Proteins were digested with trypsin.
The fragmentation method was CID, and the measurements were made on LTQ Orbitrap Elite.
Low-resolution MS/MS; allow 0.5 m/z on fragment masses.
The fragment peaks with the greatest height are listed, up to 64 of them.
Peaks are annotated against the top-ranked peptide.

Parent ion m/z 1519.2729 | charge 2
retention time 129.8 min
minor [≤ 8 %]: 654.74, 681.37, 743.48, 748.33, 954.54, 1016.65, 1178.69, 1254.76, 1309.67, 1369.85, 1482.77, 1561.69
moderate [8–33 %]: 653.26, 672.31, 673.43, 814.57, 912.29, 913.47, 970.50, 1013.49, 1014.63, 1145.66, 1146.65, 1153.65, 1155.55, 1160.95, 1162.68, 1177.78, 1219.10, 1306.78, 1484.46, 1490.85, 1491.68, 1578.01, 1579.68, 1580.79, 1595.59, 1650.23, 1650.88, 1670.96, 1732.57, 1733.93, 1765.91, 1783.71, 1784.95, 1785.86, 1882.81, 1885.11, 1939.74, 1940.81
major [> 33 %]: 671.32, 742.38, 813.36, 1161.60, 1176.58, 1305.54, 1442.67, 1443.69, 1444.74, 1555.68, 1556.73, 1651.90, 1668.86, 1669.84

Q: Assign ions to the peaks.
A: 671.32 (y7) | 742.38 (y8 +A) | 813.36 (y9 +A) | 1013.49 (y11 +TV) | 1176.58 (y12 +Y) | 1305.54 (y13 +E) | 1442.67 (y14 +H) | 1555.68 (y15 +I) | 1668.86 (y16 +I) | 1783.71 (y17 +D) | 1882.81 (y18 +V) | 1161.60 (y23^2) | 1155.55 (b12) | 1482.77 (b15 +VDI) | 1595.59 (b16 +I) | 653.26 (y7-H2O) | 1650.88 (y16-H2O) | 1765.91 (y17-H2O) | 970.50 (b10 or y19^2) | 672.31 (y7 13C) | 743.48 (y8 13C) | 1014.63 (y11 13C) | 1177.78 (y12 13C) | 1443.69 (y14 13C) | 1556.73 (y15 13C)

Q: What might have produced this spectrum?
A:
1) ASINTDDPGVQGVDIIHEYTVAAPAAGLSR - 0.99

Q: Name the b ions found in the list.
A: b12, b15 and b16.

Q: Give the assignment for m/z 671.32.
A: The peak at m/z 671.32 is assigned to y7, which represents the last 7 residues (PAAGLSR), charge 1+.

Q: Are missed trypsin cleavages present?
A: No missed cleavages.

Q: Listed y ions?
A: y7, y8, y9, y11, y12, y13, y14, y15, y16, y17, y18 and y23.